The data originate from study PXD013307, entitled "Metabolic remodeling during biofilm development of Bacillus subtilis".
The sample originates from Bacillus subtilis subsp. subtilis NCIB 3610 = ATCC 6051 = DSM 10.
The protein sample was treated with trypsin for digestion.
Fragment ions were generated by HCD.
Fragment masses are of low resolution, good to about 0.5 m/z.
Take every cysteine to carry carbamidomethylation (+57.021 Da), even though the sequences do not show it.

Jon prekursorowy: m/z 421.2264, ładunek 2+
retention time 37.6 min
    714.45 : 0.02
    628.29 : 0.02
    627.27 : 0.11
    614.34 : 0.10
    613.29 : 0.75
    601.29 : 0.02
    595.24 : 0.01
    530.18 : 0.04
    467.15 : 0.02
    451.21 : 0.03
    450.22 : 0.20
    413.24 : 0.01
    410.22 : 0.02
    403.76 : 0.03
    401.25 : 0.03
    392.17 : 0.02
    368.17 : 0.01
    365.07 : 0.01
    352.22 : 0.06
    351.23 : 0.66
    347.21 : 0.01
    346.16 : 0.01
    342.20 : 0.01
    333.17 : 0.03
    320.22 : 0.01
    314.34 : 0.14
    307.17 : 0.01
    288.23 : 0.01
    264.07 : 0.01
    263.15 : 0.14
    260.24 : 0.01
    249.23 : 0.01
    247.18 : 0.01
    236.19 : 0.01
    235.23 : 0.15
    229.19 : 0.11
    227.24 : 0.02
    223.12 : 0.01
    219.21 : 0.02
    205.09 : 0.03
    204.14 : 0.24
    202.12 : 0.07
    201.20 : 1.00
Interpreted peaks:
ion	m/z
a2	201.20
y2	204.14
b2	229.19
y3-H2O	333.17
y3	351.23
y3 iso1	352.22
b3	392.17
y4	450.22
y4 iso1	451.21
y5	613.29
y5 iso1	614.34
Peptide: DIYVFGK (highly likely, 95%)
Modifications: none; Elemental formula: C41H60N8O11; Precursor mass error: +0.1 ppm; Share of listed intensity explained: 75%; Backbone bonds with an ion: 4 of 6; Protein's organism: Bacillus subtilis; Precursor neutral mass: 840.438 Da